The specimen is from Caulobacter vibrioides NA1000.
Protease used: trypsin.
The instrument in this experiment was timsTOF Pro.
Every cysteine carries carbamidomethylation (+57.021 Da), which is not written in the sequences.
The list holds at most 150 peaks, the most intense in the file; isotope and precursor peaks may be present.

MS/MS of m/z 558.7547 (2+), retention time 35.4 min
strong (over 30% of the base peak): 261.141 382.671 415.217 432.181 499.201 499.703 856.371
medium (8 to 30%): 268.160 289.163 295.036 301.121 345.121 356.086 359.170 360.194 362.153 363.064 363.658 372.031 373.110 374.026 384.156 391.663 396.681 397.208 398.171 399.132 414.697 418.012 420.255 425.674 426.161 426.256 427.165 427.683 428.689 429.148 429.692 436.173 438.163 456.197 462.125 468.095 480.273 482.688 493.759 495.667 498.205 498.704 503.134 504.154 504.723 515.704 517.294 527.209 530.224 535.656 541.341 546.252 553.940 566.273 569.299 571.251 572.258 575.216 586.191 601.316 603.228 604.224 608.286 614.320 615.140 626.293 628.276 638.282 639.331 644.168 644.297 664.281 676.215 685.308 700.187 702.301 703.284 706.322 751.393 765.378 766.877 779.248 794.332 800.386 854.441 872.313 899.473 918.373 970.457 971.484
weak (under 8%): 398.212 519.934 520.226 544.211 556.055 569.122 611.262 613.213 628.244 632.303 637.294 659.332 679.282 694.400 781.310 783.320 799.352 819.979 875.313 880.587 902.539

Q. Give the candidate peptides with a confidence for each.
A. VVCDPMPGLE - secure, 98%

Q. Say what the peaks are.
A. 261.141 [y2+]; 359.170 [b3+]; 397.208 [y4-H2O+]; 415.217 [y4+]; 456.197 [b4-H2O+]; 546.252 [y5+]; 571.251 [b5+]; 702.301 [b6+]; 799.352 [b7+]; 856.371 [b8+]; 918.373 [y8+]

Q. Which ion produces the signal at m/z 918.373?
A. The signal at m/z 918.373 is annotated y8+: the last 8 residues (CDPMPGLE), charge 1+.

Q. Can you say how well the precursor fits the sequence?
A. The computed m/z is 558.7568; the error is therefore -3.8 ppm.

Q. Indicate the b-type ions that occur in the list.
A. b3, b5, b6, b7 and b8.

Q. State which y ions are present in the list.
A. y2, y4, y5 and y8.